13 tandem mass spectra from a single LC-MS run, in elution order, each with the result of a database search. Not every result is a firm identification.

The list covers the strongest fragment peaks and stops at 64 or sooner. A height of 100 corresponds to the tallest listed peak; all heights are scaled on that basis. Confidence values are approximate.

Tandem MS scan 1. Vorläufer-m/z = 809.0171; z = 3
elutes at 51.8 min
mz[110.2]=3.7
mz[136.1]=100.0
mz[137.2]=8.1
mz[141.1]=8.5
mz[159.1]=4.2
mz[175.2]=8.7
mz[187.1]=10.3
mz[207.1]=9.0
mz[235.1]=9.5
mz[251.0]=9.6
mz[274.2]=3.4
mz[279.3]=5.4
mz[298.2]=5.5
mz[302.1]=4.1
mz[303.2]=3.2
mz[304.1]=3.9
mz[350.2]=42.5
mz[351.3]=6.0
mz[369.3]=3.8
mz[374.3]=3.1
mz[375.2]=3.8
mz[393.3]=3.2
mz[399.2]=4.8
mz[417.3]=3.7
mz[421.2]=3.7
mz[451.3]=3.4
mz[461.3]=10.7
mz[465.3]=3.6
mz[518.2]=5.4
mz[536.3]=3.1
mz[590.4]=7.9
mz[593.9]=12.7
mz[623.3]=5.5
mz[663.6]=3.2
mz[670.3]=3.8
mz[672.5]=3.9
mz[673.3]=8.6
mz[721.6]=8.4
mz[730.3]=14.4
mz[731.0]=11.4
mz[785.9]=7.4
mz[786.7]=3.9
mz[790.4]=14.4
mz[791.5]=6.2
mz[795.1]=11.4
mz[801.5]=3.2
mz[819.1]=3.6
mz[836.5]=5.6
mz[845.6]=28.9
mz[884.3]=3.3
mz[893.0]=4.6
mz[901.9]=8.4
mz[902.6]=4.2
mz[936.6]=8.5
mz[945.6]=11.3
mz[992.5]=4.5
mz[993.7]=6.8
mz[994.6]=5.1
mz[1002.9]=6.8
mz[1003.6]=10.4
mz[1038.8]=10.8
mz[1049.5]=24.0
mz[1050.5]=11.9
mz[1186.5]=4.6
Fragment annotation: imm. Y 136.1; b3 350.2; y16++ 845.6; y10 1049.5; y7 790.4; y14++ 730.3; y11++ 593.9; y10 iso1 1050.5; y15++ 795.1; y18++ 945.6; y20++ 1038.8; y4 461.3; b2 187.1; y1 175.2; y18-H2O++ 936.6; y17++ 901.9; y5 590.4; y19++ 1002.9; y7 iso1 791.5; b3 iso1 351.3; b6 623.3; b5-H2O 518.2; y11 1186.5; y17-H2O++ 893.0; y9 992.5; a2 159.1; imm. H 110.2; b4 421.2; a4 393.3; b5 536.3; y3 374.3
Possible identities:
- ADYADSLTEN[Deamidated]GTHGSDSLESAQR - 0.85

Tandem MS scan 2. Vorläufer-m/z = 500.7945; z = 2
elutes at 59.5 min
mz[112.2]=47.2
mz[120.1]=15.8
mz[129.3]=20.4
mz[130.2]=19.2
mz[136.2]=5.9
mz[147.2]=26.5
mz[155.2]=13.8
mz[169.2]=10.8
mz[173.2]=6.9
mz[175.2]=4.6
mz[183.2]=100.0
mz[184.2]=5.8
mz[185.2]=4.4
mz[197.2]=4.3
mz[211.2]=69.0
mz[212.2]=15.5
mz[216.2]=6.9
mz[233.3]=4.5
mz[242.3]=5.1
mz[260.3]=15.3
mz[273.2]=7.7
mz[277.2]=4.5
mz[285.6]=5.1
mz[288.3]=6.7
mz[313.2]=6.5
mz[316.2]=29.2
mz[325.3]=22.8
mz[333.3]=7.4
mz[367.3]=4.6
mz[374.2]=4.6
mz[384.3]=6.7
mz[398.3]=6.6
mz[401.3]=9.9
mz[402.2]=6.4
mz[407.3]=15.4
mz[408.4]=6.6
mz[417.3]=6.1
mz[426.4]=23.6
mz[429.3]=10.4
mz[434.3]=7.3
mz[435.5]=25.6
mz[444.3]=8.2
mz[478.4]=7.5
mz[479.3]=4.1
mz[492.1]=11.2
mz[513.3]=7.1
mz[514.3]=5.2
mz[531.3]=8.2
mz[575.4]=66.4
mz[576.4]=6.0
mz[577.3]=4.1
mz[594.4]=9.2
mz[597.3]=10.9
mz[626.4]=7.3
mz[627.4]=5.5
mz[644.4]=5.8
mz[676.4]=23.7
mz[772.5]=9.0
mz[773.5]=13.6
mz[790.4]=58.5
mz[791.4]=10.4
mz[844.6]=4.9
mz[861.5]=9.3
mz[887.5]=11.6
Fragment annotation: a2 183.2; b2 211.2; y5 575.4; y7 790.4; a1 112.2; y1 147.2; y6 676.4; b4 426.4; b3 325.3; imm. F 120.1; y3 407.3; y2 260.3; y7-NH3 773.5; precursor-H2O++ 492.1; y7 iso1 791.4; y8 861.5; b6 594.4; y7-H2O 772.5; y4 478.4; y5++ 288.3; a4 398.3; y2-H2O 242.3; y8-NH3 844.6
Possible identities:
- [Delta:H(2)C(2)]-IANTPAFIK - 0.80

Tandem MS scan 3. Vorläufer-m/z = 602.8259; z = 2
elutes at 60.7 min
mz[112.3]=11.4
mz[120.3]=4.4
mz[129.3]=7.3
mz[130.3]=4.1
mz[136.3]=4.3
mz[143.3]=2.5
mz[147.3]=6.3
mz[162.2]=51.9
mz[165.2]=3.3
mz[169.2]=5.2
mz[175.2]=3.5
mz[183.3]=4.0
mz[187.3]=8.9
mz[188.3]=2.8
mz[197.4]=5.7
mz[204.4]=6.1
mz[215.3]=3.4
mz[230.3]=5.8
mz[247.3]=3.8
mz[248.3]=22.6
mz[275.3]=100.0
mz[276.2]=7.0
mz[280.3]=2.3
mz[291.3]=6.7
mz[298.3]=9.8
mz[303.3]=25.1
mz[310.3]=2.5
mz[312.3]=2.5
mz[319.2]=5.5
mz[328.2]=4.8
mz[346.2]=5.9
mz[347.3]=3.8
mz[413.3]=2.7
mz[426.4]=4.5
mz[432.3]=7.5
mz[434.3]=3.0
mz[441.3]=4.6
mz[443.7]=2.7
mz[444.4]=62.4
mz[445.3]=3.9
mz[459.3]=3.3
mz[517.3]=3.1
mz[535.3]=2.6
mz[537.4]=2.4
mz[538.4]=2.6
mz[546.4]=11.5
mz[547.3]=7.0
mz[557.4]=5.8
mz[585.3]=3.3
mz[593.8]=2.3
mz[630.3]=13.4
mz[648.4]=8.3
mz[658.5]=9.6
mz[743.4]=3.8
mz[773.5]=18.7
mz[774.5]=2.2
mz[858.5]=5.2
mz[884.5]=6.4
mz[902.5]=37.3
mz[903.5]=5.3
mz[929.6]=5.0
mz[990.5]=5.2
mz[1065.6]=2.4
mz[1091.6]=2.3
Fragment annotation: a2 275.3; y4 444.4; y8 902.5; b2 303.3; y2 248.3; y7 773.5; b5-H2O 630.3; a1 112.3; y6 658.5; b5 648.4; b3 432.3; b4 547.3; y8-H2O 884.5; y1 147.3; y5 557.4; y2-H2O 230.3; y8 iso1 903.5; b7 858.5; a8 929.6; y4-H2O 426.4; y4 iso1 445.3; y3 347.3; b6-H2O 743.4; y9 1065.6; y7 iso1 774.5
Possible identities:
- [Delta:H(2)C(2)]-IYEDTLPVTK - 0.80

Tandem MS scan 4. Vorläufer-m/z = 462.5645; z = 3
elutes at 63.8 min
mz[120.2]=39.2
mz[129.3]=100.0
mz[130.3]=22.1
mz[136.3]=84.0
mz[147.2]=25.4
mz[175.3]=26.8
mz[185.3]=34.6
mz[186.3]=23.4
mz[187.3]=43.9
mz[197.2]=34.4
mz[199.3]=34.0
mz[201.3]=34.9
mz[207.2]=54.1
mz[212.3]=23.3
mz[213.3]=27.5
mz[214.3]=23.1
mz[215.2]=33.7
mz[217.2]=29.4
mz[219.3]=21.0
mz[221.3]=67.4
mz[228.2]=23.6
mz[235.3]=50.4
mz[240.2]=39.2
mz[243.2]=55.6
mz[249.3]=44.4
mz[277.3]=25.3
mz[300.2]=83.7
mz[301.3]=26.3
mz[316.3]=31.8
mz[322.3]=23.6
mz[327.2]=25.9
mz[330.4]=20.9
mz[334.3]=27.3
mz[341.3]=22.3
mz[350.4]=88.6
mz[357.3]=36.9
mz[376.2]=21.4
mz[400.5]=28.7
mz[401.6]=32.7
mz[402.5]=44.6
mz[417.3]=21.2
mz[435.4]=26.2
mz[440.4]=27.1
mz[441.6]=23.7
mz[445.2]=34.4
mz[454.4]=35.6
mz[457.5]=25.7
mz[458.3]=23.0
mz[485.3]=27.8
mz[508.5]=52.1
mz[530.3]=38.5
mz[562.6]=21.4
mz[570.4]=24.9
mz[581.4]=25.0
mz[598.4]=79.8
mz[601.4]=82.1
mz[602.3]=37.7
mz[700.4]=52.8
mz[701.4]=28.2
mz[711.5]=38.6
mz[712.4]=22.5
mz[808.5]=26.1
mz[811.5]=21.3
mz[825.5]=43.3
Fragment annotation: y4 601.4; y5 700.4; y8++ 508.5; y3 530.3; y4 iso1 602.3; y6++ 400.5; y5 iso1 701.4; y1 175.3; y2-NH3 376.2
Possible identities:
- EQLTDVVAHW[Dioxidation]R - 0.85

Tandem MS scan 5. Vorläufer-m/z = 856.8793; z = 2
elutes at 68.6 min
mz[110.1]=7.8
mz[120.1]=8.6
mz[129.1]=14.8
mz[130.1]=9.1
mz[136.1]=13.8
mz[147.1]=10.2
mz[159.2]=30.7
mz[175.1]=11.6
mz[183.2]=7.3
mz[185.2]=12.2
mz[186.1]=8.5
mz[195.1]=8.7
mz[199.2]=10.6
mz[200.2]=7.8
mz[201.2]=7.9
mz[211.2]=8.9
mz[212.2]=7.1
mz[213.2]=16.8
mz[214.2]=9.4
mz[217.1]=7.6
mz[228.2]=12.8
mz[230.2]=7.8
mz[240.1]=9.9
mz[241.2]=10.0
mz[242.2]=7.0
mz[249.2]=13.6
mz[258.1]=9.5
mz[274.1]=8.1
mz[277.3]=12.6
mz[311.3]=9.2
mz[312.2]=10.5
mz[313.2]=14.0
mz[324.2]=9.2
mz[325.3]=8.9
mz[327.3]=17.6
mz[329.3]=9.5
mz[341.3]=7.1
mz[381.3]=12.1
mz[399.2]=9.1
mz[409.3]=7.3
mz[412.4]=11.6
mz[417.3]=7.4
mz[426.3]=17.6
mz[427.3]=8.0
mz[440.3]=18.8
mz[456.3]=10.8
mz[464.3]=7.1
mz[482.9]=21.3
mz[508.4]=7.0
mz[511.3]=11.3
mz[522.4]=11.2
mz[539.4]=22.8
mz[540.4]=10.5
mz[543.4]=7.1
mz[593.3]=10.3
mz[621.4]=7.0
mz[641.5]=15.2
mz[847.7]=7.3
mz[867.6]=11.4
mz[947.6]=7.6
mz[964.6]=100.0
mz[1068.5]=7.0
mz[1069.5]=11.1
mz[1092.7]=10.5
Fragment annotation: y1-H2O 129.1; b3-NH3 312.2; y1 147.1; b2-NH3 241.2; b2-H2O 240.1; b2 258.1; b3 329.3; b3-H2O 311.3; b4-NH3 399.2; imm. F 120.1; a2 230.2; y4 464.3; y9 1068.5
Possible identities:
- QEASEVAEEFQDAMK isolated at M+1 - 0.75

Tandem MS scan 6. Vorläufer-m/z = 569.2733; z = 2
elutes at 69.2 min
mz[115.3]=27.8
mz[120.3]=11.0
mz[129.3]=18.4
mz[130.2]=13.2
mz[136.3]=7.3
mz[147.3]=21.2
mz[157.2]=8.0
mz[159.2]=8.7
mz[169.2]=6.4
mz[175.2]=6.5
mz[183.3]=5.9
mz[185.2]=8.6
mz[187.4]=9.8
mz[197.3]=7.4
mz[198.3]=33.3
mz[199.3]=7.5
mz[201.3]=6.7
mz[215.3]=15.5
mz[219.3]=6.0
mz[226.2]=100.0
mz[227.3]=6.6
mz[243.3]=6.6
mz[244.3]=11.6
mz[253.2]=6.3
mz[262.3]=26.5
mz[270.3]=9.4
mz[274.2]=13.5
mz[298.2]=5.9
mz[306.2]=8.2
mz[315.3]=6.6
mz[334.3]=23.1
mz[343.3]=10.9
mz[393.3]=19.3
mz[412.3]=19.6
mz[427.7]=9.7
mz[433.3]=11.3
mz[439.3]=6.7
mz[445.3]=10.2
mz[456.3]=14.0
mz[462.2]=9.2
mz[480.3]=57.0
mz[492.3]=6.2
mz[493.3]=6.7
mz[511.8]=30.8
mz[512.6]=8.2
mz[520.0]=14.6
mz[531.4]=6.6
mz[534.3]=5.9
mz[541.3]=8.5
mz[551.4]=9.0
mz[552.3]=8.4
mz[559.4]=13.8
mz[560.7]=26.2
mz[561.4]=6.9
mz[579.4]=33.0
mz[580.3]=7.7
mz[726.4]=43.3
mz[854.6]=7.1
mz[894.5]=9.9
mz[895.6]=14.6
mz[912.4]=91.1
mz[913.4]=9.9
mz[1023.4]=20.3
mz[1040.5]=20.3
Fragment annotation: b2 226.2; y7 912.4; y4 480.3; y6 726.4; a2 198.3; y5 579.4; y8-H2O++ 511.8; y2 262.3; y1 147.3; y8 1040.5; b3 412.3; y3 393.3; y1-H2O 129.3; b4 559.4; y2-H2O 244.3; y7 iso1 913.4; y7-H2O 894.5; y4-H2O 462.2; imm. W 159.2; b4-H2O 541.3; y5 iso1 580.3; y5-H2O 561.4; a4 531.4
Possible identities:
- PQWFVSMDK - 0.99

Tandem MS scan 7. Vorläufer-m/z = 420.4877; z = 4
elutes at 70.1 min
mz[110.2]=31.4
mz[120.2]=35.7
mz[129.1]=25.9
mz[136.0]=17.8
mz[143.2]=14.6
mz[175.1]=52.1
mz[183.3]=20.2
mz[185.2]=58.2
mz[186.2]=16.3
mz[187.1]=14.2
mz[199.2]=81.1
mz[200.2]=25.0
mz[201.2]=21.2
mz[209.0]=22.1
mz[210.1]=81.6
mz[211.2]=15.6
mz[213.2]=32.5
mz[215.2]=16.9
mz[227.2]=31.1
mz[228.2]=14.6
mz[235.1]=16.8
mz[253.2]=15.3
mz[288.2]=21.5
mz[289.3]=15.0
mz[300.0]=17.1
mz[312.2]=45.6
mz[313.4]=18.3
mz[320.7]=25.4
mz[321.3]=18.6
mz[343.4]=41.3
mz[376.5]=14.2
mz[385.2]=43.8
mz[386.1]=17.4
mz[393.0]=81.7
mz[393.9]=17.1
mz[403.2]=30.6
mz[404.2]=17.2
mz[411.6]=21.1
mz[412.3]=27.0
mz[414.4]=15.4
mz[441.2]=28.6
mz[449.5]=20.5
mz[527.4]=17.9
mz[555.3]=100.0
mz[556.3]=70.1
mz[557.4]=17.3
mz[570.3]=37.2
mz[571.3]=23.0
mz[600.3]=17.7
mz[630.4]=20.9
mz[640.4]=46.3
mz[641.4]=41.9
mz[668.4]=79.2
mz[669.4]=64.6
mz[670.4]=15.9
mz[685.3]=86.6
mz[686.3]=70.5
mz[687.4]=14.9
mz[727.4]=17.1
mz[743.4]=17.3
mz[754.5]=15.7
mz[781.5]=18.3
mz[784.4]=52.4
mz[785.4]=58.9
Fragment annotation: b5 555.3; y5 685.3; b6 668.4; y6 784.4; y1 175.1; y2 312.2; b3 385.2; y5++ 343.4; y4 570.3; imm. H 110.2; y3 441.2; y7++ 449.5; b7 781.5; b13-H2O++ 743.4; b2-NH3 253.2
Possible identities:
- LRDLGLLIVDEEHR isolated at M+1 - 0.99

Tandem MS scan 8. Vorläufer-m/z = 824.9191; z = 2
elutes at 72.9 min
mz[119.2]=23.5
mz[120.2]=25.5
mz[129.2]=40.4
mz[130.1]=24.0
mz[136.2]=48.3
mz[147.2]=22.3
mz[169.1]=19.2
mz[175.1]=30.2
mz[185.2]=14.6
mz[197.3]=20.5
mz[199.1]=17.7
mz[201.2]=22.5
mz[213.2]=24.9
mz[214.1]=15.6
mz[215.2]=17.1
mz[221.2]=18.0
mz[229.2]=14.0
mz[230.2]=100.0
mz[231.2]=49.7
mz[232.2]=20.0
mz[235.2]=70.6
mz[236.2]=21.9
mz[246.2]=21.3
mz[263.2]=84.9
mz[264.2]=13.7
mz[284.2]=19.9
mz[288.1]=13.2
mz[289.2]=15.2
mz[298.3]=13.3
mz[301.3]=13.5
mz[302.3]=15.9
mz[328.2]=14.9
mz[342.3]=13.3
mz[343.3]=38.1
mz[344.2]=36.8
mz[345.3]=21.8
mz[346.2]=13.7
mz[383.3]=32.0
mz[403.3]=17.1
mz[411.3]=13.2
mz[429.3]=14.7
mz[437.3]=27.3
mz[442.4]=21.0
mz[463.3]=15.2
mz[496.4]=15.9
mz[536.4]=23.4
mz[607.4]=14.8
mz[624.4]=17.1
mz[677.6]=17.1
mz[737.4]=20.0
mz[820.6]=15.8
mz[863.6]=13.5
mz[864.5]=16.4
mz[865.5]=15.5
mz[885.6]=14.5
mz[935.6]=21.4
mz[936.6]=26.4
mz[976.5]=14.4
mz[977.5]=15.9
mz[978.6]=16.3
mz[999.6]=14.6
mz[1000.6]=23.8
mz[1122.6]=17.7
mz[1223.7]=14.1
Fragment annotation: b2 263.2; a2 235.2; y3 383.3; y1 175.1; y2 246.2; y6 737.4; y5 624.4; y4 496.4; b4 463.3; y5-NH3 607.4; y8 999.6; y2-NH3 229.2
Possible identities:
- YVVTWDM[Oxidation]LQIHAR isolated at M+1 - 0.99

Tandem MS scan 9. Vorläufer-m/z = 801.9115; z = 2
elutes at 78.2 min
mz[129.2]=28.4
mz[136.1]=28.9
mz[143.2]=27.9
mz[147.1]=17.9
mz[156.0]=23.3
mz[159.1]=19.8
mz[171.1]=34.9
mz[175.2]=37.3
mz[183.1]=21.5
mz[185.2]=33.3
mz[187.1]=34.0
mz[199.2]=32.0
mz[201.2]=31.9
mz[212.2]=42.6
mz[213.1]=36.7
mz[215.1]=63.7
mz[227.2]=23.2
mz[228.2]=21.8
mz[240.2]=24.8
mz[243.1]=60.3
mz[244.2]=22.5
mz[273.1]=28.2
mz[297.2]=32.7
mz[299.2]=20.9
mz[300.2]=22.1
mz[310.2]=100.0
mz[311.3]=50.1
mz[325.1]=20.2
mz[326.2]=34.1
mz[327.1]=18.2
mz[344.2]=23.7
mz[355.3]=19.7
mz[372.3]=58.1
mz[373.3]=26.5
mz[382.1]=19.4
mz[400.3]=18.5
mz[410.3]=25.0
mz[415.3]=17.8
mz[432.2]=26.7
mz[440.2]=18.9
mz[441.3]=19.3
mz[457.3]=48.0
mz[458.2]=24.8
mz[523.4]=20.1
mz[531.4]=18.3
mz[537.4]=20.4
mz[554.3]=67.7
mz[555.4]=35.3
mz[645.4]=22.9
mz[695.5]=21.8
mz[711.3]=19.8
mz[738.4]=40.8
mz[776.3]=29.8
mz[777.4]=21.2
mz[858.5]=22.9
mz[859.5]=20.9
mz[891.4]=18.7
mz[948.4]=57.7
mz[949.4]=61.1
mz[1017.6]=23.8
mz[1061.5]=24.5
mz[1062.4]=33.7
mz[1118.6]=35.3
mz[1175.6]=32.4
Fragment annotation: y2-NH3 215.1; y10 948.4; y5 457.3; y1 175.2; b2 171.1; y8 776.3; a2 143.2; b5-H2O 410.3; y11 1061.5; y7 645.4; b6-H2O 523.4; y5-NH3 440.2; y9 891.4; a5 400.3; y11++ 531.4
Possible identities:
- GLGTVLIGDMGMPAGGR isolated at M+1 - 0.99

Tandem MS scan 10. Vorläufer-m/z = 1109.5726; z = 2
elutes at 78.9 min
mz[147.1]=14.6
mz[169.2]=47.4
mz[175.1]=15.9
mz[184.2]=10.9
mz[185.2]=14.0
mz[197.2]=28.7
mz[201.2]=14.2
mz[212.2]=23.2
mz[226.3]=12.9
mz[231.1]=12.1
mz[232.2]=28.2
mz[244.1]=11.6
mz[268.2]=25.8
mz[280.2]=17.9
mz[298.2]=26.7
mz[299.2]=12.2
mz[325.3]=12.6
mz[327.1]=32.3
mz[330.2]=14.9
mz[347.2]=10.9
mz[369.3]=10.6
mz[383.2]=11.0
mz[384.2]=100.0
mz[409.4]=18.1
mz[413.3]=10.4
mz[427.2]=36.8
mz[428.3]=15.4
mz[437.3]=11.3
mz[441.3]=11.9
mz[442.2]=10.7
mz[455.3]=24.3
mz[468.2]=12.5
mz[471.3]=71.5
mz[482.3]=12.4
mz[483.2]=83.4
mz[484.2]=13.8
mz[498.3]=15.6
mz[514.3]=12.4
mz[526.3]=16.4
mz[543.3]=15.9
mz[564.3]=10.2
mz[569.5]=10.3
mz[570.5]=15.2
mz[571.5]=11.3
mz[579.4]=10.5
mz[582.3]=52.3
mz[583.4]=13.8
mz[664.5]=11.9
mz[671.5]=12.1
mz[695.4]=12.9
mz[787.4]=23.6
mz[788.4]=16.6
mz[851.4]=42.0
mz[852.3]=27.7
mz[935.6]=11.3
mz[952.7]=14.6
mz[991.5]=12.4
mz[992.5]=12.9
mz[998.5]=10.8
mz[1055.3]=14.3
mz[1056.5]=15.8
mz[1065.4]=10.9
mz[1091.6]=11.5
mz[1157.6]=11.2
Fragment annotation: b4 384.2; b5 483.2; y5 471.3; b6 582.3; b3 327.1; a5 455.3; b2 212.2; y6 570.5; y1 147.1; b5 iso1 484.2; b6 iso1 583.4; b7 695.4; b10 992.5; b6-H2O 564.3
Possible identities:
- [Delta:H(2)C(2)]-NADGVVIVTPEYNYSVPGGLK - 0.90

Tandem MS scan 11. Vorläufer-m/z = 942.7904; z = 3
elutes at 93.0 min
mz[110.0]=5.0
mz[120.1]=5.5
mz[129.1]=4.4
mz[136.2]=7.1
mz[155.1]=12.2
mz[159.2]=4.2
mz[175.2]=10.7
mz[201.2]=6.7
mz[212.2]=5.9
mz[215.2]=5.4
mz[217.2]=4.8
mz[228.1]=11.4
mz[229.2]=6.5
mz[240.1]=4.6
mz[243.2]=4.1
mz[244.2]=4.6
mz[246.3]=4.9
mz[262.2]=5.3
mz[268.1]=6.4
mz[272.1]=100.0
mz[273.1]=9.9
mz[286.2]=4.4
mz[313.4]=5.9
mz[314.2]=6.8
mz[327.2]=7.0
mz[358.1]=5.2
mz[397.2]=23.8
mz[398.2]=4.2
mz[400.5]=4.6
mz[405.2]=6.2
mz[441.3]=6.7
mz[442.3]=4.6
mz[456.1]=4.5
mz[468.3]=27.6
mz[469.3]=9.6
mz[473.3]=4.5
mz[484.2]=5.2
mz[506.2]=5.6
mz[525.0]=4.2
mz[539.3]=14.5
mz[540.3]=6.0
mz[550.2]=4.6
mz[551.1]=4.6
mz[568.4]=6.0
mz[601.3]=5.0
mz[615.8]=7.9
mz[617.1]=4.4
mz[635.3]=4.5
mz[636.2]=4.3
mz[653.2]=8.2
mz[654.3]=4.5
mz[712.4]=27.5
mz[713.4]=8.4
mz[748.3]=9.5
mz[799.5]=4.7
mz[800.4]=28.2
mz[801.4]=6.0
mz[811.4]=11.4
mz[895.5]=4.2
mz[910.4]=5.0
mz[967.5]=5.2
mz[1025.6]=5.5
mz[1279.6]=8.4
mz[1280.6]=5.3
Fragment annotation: y2 272.1; b8 800.4; b5 468.3; y6 712.4; b4 397.2; b6 539.3; b2 155.1; y7 811.4; y1 175.2; b5 iso1 469.3; y12 1279.6; y6 iso1 713.4; b7 or b12++ 653.2; b3 268.1; b8 iso1 801.4; b6 iso1 540.3; imm. F 120.1; y12 iso1 1280.6; y4 484.2; y9 967.5; y8 910.4; a3 240.1; b7-H2O 635.3; b4 iso1 398.2
Possible identities:
- [Delta:H(2)C(2)]-AGIEAANFPFC[Carbamidomethyl]TIEPNTGVVPMPDPR - 0.90

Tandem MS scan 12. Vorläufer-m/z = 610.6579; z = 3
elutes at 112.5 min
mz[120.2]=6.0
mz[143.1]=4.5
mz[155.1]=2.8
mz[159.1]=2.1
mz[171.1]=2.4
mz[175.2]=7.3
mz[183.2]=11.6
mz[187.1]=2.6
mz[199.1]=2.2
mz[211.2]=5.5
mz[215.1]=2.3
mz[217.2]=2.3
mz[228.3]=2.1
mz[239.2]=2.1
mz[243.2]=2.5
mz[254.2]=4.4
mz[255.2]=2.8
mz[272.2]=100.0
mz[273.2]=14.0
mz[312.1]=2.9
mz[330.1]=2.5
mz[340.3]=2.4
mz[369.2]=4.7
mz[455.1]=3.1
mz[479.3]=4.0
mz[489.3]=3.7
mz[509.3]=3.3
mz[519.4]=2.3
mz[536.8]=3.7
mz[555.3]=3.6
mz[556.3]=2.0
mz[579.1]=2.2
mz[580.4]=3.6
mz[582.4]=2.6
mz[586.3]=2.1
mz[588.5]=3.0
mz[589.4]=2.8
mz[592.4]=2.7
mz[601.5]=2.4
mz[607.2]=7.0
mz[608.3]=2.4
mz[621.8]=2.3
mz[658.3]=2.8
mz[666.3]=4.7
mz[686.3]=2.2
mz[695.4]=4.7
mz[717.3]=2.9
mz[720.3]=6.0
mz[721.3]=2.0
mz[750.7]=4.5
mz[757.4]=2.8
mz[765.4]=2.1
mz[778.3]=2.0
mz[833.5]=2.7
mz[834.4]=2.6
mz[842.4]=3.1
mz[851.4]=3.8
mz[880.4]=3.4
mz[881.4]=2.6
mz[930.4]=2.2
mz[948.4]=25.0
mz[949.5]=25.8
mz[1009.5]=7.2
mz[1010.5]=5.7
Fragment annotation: y4++ 272.2; y1 175.2; y9++ 536.8; b3-H2O 312.1; y6 757.4; y5 658.3; b2 217.2; y11++ 621.8
Possible identities:
- ESIEEAVSEVVNALK[Carbamidomethyl]R - 0.35

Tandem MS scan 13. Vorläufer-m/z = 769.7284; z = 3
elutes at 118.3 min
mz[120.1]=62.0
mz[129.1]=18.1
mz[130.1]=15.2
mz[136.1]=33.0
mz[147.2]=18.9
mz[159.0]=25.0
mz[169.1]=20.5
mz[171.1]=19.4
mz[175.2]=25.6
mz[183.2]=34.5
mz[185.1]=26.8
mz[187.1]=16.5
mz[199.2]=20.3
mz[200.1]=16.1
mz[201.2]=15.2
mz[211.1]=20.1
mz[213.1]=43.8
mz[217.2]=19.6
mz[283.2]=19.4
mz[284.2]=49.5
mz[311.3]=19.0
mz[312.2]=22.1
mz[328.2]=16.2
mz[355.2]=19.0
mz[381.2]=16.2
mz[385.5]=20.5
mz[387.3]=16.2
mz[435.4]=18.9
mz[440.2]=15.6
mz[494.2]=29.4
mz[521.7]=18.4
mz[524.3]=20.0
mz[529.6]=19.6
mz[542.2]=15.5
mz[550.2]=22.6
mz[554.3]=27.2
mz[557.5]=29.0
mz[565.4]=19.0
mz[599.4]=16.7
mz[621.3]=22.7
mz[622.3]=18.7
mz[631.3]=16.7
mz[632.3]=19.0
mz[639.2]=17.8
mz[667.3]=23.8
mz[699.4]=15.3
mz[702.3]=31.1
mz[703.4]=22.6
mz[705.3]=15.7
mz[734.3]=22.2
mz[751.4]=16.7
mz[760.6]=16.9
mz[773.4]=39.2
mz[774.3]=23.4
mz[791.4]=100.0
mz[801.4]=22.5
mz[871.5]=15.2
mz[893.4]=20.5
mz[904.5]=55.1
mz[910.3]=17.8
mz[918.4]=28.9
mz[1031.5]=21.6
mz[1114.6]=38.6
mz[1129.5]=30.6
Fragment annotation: y7 791.4; imm. F 120.1; y8 904.5; y7-H2O 773.4; y10 1114.6; a1 136.1; b13++ 702.3; b4 554.3; y1 175.2; b5 667.3; y5 621.3; y4 550.2; y6 734.3; b8-NH3 893.4; a2 283.2; y5++ 311.3; y3 435.4; b8 910.3; b3 440.2; y13++ 699.4
Possible identities:
- M[Dioxidation]FENITAAPADPILGLADLFR - 0.85

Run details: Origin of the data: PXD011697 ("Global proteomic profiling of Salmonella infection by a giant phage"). Sample from Salmonella phage SPN3US. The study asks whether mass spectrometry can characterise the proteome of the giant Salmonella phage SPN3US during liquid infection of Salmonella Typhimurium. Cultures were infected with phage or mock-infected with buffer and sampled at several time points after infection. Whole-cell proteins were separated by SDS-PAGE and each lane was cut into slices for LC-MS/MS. The protease here was trypsin. Instrument | Orbitrap Fusion Lumos. Fragment tolerance: 0.5 m/z.